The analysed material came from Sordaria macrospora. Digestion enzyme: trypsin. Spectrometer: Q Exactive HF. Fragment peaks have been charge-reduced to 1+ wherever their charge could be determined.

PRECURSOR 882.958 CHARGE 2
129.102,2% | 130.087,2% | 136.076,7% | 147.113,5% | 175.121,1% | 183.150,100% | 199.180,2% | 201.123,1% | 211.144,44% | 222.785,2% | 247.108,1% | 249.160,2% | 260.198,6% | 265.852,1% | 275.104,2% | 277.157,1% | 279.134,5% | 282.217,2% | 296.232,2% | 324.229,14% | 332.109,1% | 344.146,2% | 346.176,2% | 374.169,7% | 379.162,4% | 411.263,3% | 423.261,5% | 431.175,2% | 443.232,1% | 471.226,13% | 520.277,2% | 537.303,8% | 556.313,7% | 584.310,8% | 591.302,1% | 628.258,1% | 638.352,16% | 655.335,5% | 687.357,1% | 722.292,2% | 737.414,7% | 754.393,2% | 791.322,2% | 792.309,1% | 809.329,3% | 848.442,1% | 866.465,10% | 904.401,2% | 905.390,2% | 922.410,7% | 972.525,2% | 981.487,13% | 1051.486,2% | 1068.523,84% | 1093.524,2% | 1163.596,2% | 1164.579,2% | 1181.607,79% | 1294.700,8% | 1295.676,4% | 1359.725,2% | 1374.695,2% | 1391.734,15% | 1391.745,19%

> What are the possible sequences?
(-17.03)-QYVPIISDEVTNYLK
How sure: 99%
Next best: none

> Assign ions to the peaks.
int PI-CO: 183.15
y9: 1068.52
y10: 1181.61
int PI: 211.14
y12: 1391.75
y5: 638.35
int PII: 324.23
y8: 981.49
b4: 471.23
y7: 866.47
y4: 537.30
y11: 1294.70
b5: 584.31
b3: 374.17
a5: 556.31
imm Y: 136.08
y6: 737.41
y2: 260.20
y3: 423.26
y1: 147.11
int PIISDE: 655.34
int TNY: 379.16
int PIIS: 411.26
y1-H2O: 129.10
a3: 346.18
int YL-CO: 249.16
y1-NH3: 130.09
y10-H2O: 1163.60
int SDEV: 431.18
b2: 275.10
y4-NH3: 520.28
y10-NH3: 1164.58
int DEV: 344.15
int IS: 201.12
int YL: 277.16
y10^2+: 591.30
int SDE: 332.11
a2: 247.11
a4: 443.23

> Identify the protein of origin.
Eburicol 14-alpha-demethylase (SMACR_05737, A0A8S8ZRW9), residues 161 to 175.

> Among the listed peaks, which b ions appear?
b2, b3, b4 and b5.